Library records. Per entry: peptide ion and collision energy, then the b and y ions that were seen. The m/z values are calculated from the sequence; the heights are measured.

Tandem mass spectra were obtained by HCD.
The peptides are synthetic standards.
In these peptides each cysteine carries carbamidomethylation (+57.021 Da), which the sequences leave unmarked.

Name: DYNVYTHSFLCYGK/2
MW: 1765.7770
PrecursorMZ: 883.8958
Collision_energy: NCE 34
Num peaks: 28
147.113 25 y1
204.134 54 y2
279.098 68 b2
367.198 41 y3
393.140 100 b3
447.193 6 b7²⁺
492.209 29 b4
506.239 8 y8²⁺
527.228 34 y4
556.763 5 y9²⁺
638.295 6 y10²⁺
640.312 17 y5
655.272 4 b5
687.829 3 y11²⁺
744.851 4 y12²⁺
756.320 2 b6
787.381 16 y6
826.382 3 y13²⁺
874.413 29 y7
893.379 4 b7
980.411 7 b8
1011.472 20 y8
1112.519 18 y9
1127.479 4 b9
1240.563 5 b10
1275.583 20 y10
1374.651 3 y11
1400.594 2 b11

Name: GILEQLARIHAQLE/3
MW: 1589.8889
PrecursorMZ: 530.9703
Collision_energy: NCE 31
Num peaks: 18
148.060 25 y1
171.113 35 b2
261.145 18 y2
284.197 15 b3
389.203 5 y3
525.806 5 y9²⁺
566.335 4 b10²⁺
589.836 16 y10²⁺
597.299 5 y5
601.854 5 b11²⁺
654.357 34 y11²⁺
665.883 24 b12²⁺
710.899 100 y12²⁺
722.425 6 b13²⁺
866.484 4 y7
937.521 9 y8
1050.605 6 y9
1178.664 3 y10

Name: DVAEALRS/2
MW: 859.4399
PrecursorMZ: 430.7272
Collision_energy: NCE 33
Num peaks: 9
215.103 37 b2
262.151 5 y2
286.140 8 b3
375.235 9 y3
378.206 2 b7²⁺
446.272 39 y4
575.315 30 y5
646.352 100 y6
755.405 1 b7

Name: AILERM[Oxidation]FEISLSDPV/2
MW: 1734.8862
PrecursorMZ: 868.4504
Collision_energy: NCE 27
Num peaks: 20
185.128 2 b2
215.139 100 y2
330.166 12 y3
417.198 3 y4
503.755 3 b8²⁺
530.282 2 y5
560.297 3 b9²⁺
583.356 1 b5
603.813 4 b10²⁺
617.314 4 y6
730.392 2 b6
761.385 1 b13²⁺
859.441 1 y8
877.460 3 b7
1006.503 9 b8
1119.587 19 b9
1206.619 6 b10
1319.703 8 b11
1406.735 7 b12
1521.762 31 b13

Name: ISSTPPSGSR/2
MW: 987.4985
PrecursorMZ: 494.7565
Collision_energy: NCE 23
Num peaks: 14
201.123 28 b2
252.132 1 y5²⁺
288.155 2 b3
300.659 40 y6²⁺
351.182 5 y7²⁺
389.203 13 b4
394.698 5 y8²⁺
438.215 2 y9²⁺
486.256 14 b5
503.257 10 y5
600.310 100 y6
701.358 11 y7
788.390 46 y8
875.422 27 y9

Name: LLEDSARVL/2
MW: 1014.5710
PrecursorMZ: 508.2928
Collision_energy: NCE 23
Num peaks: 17
132.102 3 y1
227.175 42 b2
231.170 2 y2
356.218 6 b3
387.271 2 y3
393.211 3 b7²⁺
395.209 3 y7²⁺
442.745 5 b8²⁺
451.751 7 y8²⁺
458.309 5 y4
471.245 3 b4
545.341 10 y5
660.367 27 y6
785.415 3 b7
789.410 100 y7
884.484 3 b8
902.494 14 y8

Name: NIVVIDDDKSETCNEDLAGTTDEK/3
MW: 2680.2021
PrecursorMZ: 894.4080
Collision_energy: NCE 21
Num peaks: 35
228.134 72 b2
276.155 6 y2
327.203 64 b3
391.182 3 y3
426.271 31 b4
492.230 5 y4
539.355 9 b5
593.278 3 y5
650.299 22 y6
654.382 2 b6
665.330 1 b12²⁺
676.785 4 y12²⁺
721.336 19 y7
727.309 4 y13²⁺
802.367 3 b14²⁺
834.420 8 y8
884.436 2 b8
899.394 2 y16²⁺
924.402 12 b16²⁺
949.447 13 y9
956.907 5 y17²⁺
980.944 5 b17²⁺
1012.531 1 b9
1014.421 8 y18²⁺
1016.462 4 b18²⁺
1071.934 36 y19²⁺
1078.490 3 y10
1095.497 2 b20²⁺
1128.476 67 y20²⁺
1178.011 81 y21²⁺
1192.533 4 y11
1203.534 2 b22²⁺
1227.545 100 y22²⁺
1329.653 2 b12
1352.563 2 y12

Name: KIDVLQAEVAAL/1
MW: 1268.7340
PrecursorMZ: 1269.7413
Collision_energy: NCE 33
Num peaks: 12
203.139 2 y2
242.186 4 b2
357.213 25 b3
456.282 21 b4
569.366 43 b5
697.424 50 b6
701.383 3 y7
768.461 63 b7
897.504 100 b8
996.572 80 b9
1067.609 56 b10
1138.647 37 b11